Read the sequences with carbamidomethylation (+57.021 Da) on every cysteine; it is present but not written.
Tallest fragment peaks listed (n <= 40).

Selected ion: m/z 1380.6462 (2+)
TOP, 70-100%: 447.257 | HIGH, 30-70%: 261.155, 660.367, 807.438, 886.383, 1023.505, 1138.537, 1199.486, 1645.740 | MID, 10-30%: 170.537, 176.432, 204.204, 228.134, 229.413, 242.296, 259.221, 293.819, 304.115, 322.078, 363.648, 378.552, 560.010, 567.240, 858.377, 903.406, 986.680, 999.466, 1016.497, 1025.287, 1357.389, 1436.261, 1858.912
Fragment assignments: {"261.16": "y_2 +NK", "447.26": "y_4 +SV", "660.37": "y_6 +NV", "807.44": "y_7 +F", "1023.51": "y_9 +DT", "1138.54": "y_10 +D", "1645.74": "y_14", "228.13": "b_2 +LN", "903.41": "b_9", "1016.50": "b_10 +L", "886.38": "b_9-NH3", "999.47": "b_10-NH3", "304.12": "int. TDS"}
Proposed peptides:
- LNTDSASDVLVYNETDDTFNVSVNK (high, 90%)
Modifications: none
Calculated mass: 2759.2774 Da
Source protein: Proline-specific endopeptidase (Fjoh_2556, A5FGU1)
Protein positions: 207-231
Taxon: Flavobacterium johnsoniae
Neutral mass: 2759.278 Da
Order taken from the database: L1-N2, T3-V9, Y12-T15, D17-T18, N20-V21, S22-V23, N24-K25

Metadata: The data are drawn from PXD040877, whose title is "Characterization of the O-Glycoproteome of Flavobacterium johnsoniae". Sampled organism(s): Flavobacterium johnsoniae UW101. Sample conditions: strain: UW101; extract: SDS-PAGE gel bands, trypsin digest. The digesting enzyme was trypsin. The instrument used was Orbitrap Fusion Lumos.